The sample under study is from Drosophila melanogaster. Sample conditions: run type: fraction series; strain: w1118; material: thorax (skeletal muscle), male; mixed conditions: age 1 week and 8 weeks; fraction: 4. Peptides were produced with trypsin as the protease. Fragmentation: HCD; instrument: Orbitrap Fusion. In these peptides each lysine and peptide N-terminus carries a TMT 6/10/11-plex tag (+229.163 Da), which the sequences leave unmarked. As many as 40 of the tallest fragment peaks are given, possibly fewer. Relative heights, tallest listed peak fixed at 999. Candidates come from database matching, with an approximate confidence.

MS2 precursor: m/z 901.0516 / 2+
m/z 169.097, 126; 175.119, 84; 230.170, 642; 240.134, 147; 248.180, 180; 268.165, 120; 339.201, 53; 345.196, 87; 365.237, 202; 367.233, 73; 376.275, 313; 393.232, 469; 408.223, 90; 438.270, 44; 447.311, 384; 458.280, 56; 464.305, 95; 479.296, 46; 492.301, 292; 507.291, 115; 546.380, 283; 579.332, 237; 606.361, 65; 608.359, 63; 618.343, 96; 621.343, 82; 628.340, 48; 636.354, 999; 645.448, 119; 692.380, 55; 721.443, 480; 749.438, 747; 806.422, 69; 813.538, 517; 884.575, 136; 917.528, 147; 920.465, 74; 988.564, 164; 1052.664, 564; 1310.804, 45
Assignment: YVSGIPAAPAVVAK
Assignment confidence: 0.99
Mods: only the fixed ones | Chemical formula: C79[13C]8H143N17[15N]2O21 | Calculated monoisotopic mass: 1800.0915 Da | Share of listed intensity explained: 90% | Protein's organism: Drosophila melanogaster | Precursor neutral mass: 1800.089 Da
Peaks accounted for:
PA internal	169.097
tag ion	230.170
PAA internal	240.134
GIP internal	268.165
GIPA internal	339.201
a1	365.237
PAVV internal	367.233
y1	376.275
b1	393.232
PAAPA internal	408.223
PAVVA internal	438.270
y2	447.311
a2	464.305
b2	492.301
PAAPAV internal	507.291
y3	546.380
b3	579.332
a4	608.359
b4-H2O	618.343
b4	636.354
y4	645.448
a5	721.443
b5	749.438
y6	813.538
y7	884.575
b7	917.528
b8	988.564
y9	1052.664